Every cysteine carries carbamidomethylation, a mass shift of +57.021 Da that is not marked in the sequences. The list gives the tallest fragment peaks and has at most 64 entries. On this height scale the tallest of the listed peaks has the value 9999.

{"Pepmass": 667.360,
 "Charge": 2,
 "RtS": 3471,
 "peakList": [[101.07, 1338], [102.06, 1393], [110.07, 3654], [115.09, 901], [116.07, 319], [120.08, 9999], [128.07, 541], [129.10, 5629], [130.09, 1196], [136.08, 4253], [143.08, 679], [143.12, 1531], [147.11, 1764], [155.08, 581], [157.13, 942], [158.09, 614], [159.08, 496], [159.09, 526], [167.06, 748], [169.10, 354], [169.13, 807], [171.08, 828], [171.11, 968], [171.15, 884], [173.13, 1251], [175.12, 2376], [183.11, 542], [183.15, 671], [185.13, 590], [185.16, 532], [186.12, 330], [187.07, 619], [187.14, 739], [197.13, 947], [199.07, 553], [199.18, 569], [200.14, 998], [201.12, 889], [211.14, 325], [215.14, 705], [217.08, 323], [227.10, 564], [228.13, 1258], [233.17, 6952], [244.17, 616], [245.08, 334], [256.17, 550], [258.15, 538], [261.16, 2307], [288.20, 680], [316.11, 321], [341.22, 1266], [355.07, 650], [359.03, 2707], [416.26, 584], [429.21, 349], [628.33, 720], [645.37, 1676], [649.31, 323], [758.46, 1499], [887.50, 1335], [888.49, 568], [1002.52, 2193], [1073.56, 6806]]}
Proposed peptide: FIADEIQTGLAR
Match confidence: 0.99
PTMs: none; Formula: C59H96N16O19; Theoretical neutral mass: 1332.7038 Da; Intensity explained: 51%; Cleavages seen: 7 of 11; Protein: Ornithine aminotransferase, mitochondrial (OAT, P04181); Residues: 260-271; Protein's organism: Homo sapiens; Observed mass: 1332.705 Da; Order not shown by the fragments: F1-I2, Q7-T8, G9-A11
Labelled peaks:
immonium Q 101.07
immonium E 102.06
immonium F 120.08
GL-CO internal 143.12
IA-CO internal 157.13
y1-NH3 158.09
TG internal 159.08
GL internal 171.11
y1 175.12
IA internal 185.13
AD internal 187.07
DE-CO internal 217.08
a2 233.17
DE internal 245.08
b2 261.16
ADE internal 316.11
y4 416.26
y6 645.37
y7 758.46
y8 887.50
y9 1002.52
y10 1073.56

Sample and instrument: The sample derives from Homo sapiens. Conditions of this sample: material: liver tissue; method: LC-MS/MS, Q Exactive HF. The data were collected using HCD fragmentation.